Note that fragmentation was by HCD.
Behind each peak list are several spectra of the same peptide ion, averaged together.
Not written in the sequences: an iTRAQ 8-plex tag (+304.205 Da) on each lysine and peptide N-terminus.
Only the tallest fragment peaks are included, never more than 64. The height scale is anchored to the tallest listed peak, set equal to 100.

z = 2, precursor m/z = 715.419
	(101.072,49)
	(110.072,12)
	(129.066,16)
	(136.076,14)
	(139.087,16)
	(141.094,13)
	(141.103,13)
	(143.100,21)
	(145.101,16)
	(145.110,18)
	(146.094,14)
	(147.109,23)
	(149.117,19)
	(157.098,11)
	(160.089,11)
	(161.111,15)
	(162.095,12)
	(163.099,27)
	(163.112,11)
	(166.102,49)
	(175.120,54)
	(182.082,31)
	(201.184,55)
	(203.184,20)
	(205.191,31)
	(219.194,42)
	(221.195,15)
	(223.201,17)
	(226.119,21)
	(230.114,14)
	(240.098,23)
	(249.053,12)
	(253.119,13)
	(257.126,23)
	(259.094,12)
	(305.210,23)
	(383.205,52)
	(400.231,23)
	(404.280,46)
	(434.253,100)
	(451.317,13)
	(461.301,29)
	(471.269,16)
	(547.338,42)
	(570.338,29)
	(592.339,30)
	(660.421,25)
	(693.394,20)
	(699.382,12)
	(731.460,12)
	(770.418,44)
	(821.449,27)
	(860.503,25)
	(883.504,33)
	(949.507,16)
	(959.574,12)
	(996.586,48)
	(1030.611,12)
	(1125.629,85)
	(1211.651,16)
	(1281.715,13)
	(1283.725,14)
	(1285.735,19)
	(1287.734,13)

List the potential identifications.
ELIAEVAPQR, probability 0.99

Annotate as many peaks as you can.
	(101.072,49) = Q immonium
	(110.072,12) = ?
	(129.066,16) = ?
	(136.076,14) = ?
	(139.087,16) = ?
	(141.094,13) = ?
	(141.103,13) = ?
	(143.100,21) = ?
	(145.101,16) = ?
	(145.110,18) = ?
	(146.094,14) = ?
	(147.109,23) = ?
	(149.117,19) = ?
	(157.098,11) = ?
	(160.089,11) = ?
	(161.111,15) = ?
	(162.095,12) = ?
	(163.099,27) = ?
	(163.112,11) = ?
	(166.102,49) = ?
	(175.120,54) = y1
	(182.082,31) = ?
	(201.184,55) = ?
	(203.184,20) = ?
	(205.191,31) = ?
	(219.194,42) = ?
	(221.195,15) = ?
	(223.201,17) = ?
	(226.119,21) = ?
	(230.114,14) = ?
	(240.098,23) = ?
	(249.053,12) = ?
	(253.119,13) = ?
	(257.126,23) = ?
	(259.094,12) = ?
	(305.210,23) = intact tag
	(383.205,52) = y3-17
	(400.231,23) = y3
	(404.280,46) = ?
	(434.253,100) = b1
	(451.317,13) = ?
	(461.301,29) = ?
	(471.269,16) = y4
	(547.338,42) = b2
	(570.338,29) = y5
	(592.339,30) = ?
	(660.421,25) = b3
	(693.394,20) = ?
	(699.382,12) = y6
	(731.460,12) = b4
	(770.418,44) = y7
	(821.449,27) = ?
	(860.503,25) = b5
	(883.504,33) = y8
	(949.507,16) = ?
	(959.574,12) = b6
	(996.586,48) = y9
	(1030.611,12) = b7
	(1125.629,85) = ?
	(1211.651,16) = ?
	(1281.715,13) = ?
	(1283.725,14) = ?
	(1285.735,19) = ?
	(1287.734,13) = ?

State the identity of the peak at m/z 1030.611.
The peak at m/z 1030.611 belongs to b7, i.e. the first 7 residues (ELIAEVA), charge 1+.